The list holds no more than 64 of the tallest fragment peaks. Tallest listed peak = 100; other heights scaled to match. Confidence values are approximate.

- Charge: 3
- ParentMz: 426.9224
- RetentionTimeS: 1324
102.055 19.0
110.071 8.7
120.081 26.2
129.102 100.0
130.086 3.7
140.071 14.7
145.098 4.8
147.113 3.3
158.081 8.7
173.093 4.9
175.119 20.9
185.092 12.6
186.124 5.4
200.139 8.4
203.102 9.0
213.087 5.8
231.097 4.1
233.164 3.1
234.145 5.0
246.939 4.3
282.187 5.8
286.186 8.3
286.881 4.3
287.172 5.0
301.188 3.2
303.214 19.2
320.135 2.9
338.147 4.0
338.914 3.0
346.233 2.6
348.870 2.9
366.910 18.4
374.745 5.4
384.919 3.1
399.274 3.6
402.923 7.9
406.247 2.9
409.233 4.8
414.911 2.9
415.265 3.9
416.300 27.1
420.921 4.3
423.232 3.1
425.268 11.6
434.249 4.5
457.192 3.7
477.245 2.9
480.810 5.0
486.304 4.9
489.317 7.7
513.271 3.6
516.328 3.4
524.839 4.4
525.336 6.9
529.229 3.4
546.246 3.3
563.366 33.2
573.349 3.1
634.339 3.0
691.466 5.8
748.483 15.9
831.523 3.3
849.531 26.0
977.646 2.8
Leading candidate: ETAKTGKFLKR [near certain]
PTMs: none; Elemental formula: C57H99N17O16; Calculated monoisotopic mass: 1277.7456 Da; Precursor mass error: -0.2 ppm; Share of listed intensity explained: 54%; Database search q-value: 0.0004; From protein: Bcl-2-associated transcription factor 1 (BCLAF1, Q9NYF8); Protein's organism: Homo sapiens; Neutral mass: 1277.745 Da; Order not fixed by the main ion series: E1-T2
Fragment ions:
mz,ion
175.119,y1
303.214,y2
416.300,y3
563.366,y4
282.187,y4^2
691.466,y5
346.233,y5^2
748.483,y6
374.745,y6^2
849.531,y7
425.268,y7^2
489.317,y8^2
524.839,y9^2
231.097,b2
286.186,y2-NH3
399.274,y3-NH3
200.139,y3-NH3^2
831.523,y7-H2O
213.087,b2-H2O
513.271,b5-H2O
423.232,b8-H2O^2
102.055,a1
203.102,a2
420.921,precursor-H2O^3
145.098,int(TA-CO)
173.093,int(TA)
186.124,int(GK)
287.172,int(KTG)
301.188,int(TAK)
415.265,int(KTGK)
120.081,Imm-F

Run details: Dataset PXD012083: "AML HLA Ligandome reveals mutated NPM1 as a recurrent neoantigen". The sample derives from Homo sapiens. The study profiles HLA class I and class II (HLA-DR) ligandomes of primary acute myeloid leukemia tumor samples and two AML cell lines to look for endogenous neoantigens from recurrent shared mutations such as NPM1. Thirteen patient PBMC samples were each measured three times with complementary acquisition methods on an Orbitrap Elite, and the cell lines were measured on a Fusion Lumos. Sample details: material: peripheral blood mononuclear cells; clinical group: acute myeloid leukemia; extract: HLA-bound peptides (immunoprecipitation). The analysis was done without digesting the sample with a protease. For these spectra the fragmentation method was HCD.